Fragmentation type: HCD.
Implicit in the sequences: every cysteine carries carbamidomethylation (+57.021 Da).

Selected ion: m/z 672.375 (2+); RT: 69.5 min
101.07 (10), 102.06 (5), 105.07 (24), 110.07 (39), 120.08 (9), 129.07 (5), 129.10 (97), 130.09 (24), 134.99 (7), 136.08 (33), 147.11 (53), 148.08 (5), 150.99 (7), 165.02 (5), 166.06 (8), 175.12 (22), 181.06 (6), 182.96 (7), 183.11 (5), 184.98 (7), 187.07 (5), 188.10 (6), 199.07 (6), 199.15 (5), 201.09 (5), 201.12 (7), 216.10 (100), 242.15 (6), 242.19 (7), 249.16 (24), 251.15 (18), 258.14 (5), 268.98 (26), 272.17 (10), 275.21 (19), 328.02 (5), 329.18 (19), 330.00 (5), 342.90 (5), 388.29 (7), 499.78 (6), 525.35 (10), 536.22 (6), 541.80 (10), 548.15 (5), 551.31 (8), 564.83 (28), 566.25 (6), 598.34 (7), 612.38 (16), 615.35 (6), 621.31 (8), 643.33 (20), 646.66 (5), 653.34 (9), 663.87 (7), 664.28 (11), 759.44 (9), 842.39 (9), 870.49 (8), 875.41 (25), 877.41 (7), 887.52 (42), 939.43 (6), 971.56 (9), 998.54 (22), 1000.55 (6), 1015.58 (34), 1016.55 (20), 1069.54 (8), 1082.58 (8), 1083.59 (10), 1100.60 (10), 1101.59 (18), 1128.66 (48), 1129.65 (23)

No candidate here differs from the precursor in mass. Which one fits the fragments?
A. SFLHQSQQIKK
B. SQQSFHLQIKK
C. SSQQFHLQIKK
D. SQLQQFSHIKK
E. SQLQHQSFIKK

D. Ion types: b and y; matched: 4 for A, 7 for B, 4 for C, 13 for D and 10 for E.

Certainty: 99%
Fragment matches:
101.07 → immonium Q
110.07 → immonium H
120.08 → immonium F
129.10 → y1-18
130.09 → y1-17
147.11 → y1
188.10 → a2
199.07 → b2-17
216.10 → b2
242.15 → int(QL)
242.19 → int(IK)
251.15 → int(HI)
275.21 → y2
329.18 → b3
388.29 → y3
499.78 → y8-17^2+
525.35 → y4
564.83 → y9^2+
612.38 → y5
663.87 → p-17^2+
759.44 → y6
870.49 → y7-17
887.52 → y7
939.43 → b8-17
998.54 → y8-17
1015.58 → y8
1069.54 → b9
1128.66 → y9